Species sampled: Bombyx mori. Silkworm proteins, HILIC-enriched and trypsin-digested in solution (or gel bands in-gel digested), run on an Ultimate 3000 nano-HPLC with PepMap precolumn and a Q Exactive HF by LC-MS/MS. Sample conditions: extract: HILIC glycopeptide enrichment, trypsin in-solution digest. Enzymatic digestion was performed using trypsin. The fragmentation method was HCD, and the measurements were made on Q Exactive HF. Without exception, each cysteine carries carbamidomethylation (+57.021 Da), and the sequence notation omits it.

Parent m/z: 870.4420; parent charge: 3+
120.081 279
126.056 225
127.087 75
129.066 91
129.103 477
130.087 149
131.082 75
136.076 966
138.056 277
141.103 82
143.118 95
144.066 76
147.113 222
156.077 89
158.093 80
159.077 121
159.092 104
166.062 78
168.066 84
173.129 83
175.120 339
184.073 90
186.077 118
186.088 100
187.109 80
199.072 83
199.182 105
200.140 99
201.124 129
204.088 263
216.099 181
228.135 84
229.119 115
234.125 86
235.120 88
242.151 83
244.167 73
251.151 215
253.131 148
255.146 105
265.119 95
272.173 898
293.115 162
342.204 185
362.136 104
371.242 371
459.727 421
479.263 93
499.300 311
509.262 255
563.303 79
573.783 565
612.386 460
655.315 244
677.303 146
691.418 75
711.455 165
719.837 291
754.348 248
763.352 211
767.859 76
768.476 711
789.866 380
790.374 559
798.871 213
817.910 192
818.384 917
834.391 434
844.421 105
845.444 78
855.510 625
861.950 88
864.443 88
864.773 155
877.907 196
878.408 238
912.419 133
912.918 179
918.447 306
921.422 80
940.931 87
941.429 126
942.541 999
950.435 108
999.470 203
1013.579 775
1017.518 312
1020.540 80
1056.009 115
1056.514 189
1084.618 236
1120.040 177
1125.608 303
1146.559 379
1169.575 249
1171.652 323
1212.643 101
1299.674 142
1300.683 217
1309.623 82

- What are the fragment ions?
  175.12 y1
272.17 y2
371.24 y3
499.30 y4
612.39 y5
711.46 y6
768.48 y7
855.51 y8
942.54 y9
1013.58 y10
1084.62 y11
1171.65 y12
1300.68 y13
251.15 b2
677.30 b6
918.45 b8
459.73 b8 2+
1017.52 b9
509.26 b9 2+
1146.56 b10
573.78 b10 2+
1309.62 b11
655.32 b11 2+
719.84 b12 2+
763.35 b13 2+
798.87 b14 2+
834.39 b15 2+
877.91 b16 2+
921.42 b17 2+
999.47 b19 2+
1056.01 b20 2+
1120.04 b21 2+
1169.58 b22 2+
158.09 y1-NH3
255.15 y2-NH3
754.35 b13-H2O 2+
789.87 b14-H2O 2+
912.42 b17-H2O 2+
912.92 b17-NH3 2+
940.93 b18-H2O 2+
941.43 b18-NH3 2+
864.44 prec-H2O 3+
864.77 prec-NH3 3+
131.08 internal-SA-CO
159.08 internal-SA
200.14 internal-QV-CO
201.12 internal-DI-CO
228.14 internal-QV
229.12 internal-DI
242.15 internal-IQ
265.12 internal-EY-CO
293.12 internal-EY
136.08 immonium Y
790.37 b14-H2O 2+ iso1
878.41 b16 2+ iso1
1056.51 b20 2+ iso1

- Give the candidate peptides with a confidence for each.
  LHSSHDIQVEYESAASSGVLQVPR
Match probability: 99%

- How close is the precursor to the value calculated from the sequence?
  Calc. m/z 870.4367, error +6.1 ppm.

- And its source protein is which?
  Nodal modulator 1 (A0A8R2LWA9), residues 578 to 601.